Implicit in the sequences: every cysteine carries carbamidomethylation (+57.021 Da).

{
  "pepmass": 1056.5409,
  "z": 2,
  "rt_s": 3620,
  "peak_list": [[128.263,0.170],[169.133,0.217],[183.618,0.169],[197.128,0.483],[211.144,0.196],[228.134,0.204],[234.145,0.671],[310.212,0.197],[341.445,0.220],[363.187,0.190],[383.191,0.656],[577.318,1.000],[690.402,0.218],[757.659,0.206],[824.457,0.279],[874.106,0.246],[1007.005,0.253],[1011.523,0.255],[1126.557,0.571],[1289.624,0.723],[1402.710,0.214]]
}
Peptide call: VPLGDLDLYDGTYITLESK
Chance of being right: 99%
PTMs: none
Calculated mass: 2111.0674 Da
Precursor error: -0.1 ppm
Species: Homo sapiens
Precursor neutral mass: 2111.067 Da
Order not fixed by the main ion series: G4-D7, D10-Y13, T15-L16, S18-K19
Peak annotations: 169.133 [a2], 197.128 [b2], 211.144 [int. PL], 234.145 [y2], 310.212 [b3], 363.187 [y3], 383.191 [int. PLGD], 577.318 [y5], 690.402 [y6], 1007.005 [y18++], 1126.557 [y10], 1289.624 [y11], 1402.710 [y12]

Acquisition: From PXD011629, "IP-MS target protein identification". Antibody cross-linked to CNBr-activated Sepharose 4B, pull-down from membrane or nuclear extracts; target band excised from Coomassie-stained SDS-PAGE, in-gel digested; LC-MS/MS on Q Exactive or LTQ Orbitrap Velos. Conditions of this sample: material: SDS-PAGE gel band of immunoprecipitate; treatment: immunoprecipitation with monoclonal antibody; extract: antibody pull-down, in-gel digest. Enzymatic digestion was performed using trypsin. The data were collected using HCD fragmentation.